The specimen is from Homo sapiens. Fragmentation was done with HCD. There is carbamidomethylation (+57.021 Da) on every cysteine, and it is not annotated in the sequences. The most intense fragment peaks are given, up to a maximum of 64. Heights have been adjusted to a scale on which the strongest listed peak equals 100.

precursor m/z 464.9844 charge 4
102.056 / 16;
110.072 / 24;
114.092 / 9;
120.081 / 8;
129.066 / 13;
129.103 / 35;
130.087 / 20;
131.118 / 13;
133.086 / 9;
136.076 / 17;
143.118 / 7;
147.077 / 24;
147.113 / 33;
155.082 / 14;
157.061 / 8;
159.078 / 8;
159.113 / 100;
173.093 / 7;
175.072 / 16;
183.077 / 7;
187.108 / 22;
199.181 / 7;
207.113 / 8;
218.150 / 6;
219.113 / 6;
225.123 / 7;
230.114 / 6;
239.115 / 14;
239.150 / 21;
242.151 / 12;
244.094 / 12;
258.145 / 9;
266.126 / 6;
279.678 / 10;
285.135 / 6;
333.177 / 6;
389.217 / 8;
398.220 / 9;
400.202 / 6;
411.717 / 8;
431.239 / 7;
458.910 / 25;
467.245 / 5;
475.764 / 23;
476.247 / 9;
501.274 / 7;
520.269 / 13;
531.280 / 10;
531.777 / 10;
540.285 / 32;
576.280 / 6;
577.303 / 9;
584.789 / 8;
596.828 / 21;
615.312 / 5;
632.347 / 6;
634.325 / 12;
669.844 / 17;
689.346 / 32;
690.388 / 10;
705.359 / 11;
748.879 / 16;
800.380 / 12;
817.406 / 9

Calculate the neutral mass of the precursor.
1855.908 Da, which is the difference m/z − 1.00728 multiplied by 4.

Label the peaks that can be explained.
147.113 = y1, 218.150 = y2, 520.269 = y9++, 584.789 = y10++, 634.325 = y11++, 669.844 = y12++, 705.359 = y13++, 748.879 = y14++, 187.108 = b2, 689.346 = b8, 129.103 = y1-H2O, 130.087 = y1-NH3, 576.280 = y10-NH3++, 800.380 = b9-H2O, 159.113 = a2, 230.114 = int SAA, 242.151 = int AAV, 102.056 = imm E, 110.072 = imm H

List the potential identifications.
SVSSSAAVEHEQREAAAK 99%

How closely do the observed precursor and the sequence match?
Calculated m/z 464.9829 implies an error of +3.3 ppm.